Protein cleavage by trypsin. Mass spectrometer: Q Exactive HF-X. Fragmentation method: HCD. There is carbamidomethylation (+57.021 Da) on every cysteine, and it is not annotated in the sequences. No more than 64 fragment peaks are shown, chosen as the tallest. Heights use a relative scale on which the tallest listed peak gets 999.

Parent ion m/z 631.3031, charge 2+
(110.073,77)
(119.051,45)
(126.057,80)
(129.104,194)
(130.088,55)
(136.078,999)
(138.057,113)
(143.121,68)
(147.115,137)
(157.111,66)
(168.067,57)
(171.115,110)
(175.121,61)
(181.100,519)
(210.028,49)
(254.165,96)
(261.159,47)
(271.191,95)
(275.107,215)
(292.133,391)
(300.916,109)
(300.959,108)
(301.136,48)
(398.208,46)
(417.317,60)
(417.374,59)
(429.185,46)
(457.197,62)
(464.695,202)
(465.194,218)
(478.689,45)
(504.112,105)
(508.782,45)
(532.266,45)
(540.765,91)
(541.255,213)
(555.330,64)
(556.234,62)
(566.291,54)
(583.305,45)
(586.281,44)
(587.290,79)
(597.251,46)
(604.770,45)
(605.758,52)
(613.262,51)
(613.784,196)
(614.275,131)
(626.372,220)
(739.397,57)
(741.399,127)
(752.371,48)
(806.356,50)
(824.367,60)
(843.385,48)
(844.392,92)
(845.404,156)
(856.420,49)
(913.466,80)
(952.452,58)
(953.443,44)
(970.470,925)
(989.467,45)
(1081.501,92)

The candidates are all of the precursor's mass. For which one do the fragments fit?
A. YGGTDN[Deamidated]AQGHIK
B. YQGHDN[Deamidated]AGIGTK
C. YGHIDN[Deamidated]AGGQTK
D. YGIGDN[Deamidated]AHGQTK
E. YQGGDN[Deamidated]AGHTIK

E, YQGGDN[Deamidated]AGHTIK. Matched b and y ions stand at 1 for A, 3 for B, 1 for C, 1 for D and 7 for E.

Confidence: high, 99%
Annotation:
147.115: y1
555.330: y5
626.372: y6
741.399: y7
856.420: y8
970.470: y10
292.133: b2
129.104: y1-H2O
130.088: y1-NH3
952.452: y10-H2O
953.443: y10-NH3
1081.501: y11-NH3
540.765: y11-H2O(2+)
541.255: y11-NH3(2+)
275.107: b2-NH3
110.073: imm(H)
136.078: imm(Y)